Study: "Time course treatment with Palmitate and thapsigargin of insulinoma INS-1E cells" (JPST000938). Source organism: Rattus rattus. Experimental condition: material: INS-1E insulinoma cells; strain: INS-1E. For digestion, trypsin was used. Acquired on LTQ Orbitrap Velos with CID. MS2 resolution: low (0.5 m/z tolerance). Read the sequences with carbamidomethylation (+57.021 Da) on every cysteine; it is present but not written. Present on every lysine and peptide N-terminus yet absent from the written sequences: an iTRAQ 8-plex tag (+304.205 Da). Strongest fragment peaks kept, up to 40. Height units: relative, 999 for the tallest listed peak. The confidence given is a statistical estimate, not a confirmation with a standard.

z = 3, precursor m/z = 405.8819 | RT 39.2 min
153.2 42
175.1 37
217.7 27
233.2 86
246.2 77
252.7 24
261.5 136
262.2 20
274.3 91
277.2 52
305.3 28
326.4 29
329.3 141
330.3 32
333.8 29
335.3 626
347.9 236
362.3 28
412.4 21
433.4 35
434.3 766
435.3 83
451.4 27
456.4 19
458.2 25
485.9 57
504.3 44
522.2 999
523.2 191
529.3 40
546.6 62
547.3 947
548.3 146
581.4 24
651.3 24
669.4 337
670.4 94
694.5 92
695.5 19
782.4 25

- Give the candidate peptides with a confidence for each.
  ELFEM[+15.9949]AR (0.99)

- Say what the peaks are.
  175.1 y1; 246.2 y2; 522.2 y4; 261.5 y4++; 669.4 y5; 335.3 y5++; 782.4 y6; 434.3 b1; 547.3 b2; 274.3 b2++; 694.5 b3; 347.9 b3++; 412.4 b4++; 485.9 b5++; 504.3 y4-H2O; 252.7 y4-H2O++; 651.3 y5-H2O; 529.3 b2-H2O; 435.3 b1 13C; 523.2 y4 13C; 548.3 b2 13C; 670.4 y5 13C; 695.5 b3 13C

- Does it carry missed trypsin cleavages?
  Zero missed sites.

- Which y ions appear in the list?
  y1, y2, y4, y5 and y6.